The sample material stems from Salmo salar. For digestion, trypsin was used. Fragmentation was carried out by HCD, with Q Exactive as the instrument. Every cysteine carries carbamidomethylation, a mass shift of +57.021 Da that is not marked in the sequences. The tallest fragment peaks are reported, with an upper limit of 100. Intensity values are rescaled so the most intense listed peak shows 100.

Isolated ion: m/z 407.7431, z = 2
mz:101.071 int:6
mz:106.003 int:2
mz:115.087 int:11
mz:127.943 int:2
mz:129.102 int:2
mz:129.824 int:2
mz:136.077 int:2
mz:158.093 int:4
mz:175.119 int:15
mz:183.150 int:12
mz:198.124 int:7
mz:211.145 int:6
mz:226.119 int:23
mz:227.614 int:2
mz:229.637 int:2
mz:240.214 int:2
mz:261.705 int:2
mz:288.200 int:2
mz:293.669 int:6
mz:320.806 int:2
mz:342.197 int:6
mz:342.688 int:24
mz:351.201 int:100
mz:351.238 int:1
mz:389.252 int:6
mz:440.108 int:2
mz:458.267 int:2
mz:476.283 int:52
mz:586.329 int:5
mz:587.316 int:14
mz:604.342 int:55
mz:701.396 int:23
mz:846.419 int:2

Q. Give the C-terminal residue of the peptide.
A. R, arginine.

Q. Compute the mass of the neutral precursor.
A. 813.472 Da = 2 × (m/z − 1.00728).

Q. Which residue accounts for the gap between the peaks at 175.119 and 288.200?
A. Spacing 113.081 -> leucine or isoleucine (L/I), residue mass 113.084.

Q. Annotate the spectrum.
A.
101.071 → immonium Q
158.093 → y_1-17
175.119 → y_1
183.150 → a_2
198.124 → internal PQ-28
211.145 → b_2
226.119 → internal PQ
229.637 → y_4-18(2+)
288.200 → y_2
293.669 → y_5-18(2+)
342.197 → y_6-18(2+)
342.688 → y_6-17(2+)
351.201 → y_6(2+)
389.252 → y_3
476.283 → y_4
586.329 → y_5-18
587.316 → y_5-17
604.342 → y_5
701.396 → y_6

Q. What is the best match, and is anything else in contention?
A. LPQSTLR (0.99)

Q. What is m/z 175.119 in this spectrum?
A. m/z: 175.119 | Ion: y_1 | Description: the last residue (R), charge 1+

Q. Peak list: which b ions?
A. b2.

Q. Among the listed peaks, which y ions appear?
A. y1, y2, y3, y4, y5 and y6.

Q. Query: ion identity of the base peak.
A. You are looking at y_6(2+) at m/z 351.201, which corresponds to the last 6 residues (PQSTLR), charge 2+.